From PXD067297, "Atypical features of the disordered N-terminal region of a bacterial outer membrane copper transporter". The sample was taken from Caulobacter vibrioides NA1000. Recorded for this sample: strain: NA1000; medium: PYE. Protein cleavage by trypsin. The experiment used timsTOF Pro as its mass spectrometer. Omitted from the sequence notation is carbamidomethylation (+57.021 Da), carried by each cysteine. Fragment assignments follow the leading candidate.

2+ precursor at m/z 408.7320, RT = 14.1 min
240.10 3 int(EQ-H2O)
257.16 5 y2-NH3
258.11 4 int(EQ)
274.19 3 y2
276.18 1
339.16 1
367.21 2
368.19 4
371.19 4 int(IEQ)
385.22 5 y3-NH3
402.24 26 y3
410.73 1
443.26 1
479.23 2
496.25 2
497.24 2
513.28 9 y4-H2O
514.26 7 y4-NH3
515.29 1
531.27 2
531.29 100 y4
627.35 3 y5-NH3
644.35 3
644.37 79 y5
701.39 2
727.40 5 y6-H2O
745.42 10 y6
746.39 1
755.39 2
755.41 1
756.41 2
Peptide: ATIEQVR
How sure: 0.99
Close rivals: none found
Formula: C34H61N11O12 | Precursor error: -0.8 ppm | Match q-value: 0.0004 | Neutral mass: 815.449 Da